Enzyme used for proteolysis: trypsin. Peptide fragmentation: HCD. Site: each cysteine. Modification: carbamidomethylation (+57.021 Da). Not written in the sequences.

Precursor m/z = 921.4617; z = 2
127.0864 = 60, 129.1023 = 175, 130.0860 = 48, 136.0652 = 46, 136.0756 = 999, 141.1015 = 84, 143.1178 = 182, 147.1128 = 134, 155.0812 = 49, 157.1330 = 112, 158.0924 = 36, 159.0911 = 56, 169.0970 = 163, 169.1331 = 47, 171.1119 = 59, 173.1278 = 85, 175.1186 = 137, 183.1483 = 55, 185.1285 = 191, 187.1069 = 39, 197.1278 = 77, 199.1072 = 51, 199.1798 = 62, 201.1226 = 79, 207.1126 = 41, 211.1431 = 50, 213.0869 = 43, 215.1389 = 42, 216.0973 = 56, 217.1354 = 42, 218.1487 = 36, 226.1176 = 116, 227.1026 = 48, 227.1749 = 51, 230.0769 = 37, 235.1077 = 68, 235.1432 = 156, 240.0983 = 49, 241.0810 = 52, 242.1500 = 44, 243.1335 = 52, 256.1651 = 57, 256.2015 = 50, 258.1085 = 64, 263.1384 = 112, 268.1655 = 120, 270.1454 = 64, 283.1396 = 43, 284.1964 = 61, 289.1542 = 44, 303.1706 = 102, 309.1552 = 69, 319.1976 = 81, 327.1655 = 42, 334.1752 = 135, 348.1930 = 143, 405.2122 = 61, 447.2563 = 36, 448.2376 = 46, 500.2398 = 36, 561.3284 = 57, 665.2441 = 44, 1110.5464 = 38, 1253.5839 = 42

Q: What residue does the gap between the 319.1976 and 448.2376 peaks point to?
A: The interval measures 129.0400 and matches glutamate (E), residue mass 129.0426.

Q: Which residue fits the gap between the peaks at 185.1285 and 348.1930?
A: Delta = 163.0645; match: tyrosine (Y) (residue mass 163.0633).

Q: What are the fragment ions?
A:
129.1023 → y1-H2O
130.0860 → y1-NH3
136.0756 → Imm-Y
147.1128 → y1
157.1330 → a2
185.1285 → b2
201.1226 → y2-NH3
218.1487 → y2
319.1976 → y3
334.1752 → internal-AYV
348.1930 → b3
405.2122 → internal-AYVA
447.2563 → b4
448.2376 → y4
561.3284 → y5
1110.5464 → y9

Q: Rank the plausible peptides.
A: LAYVAVDYEQELETAK
Confidence: secure
Runners-up: none found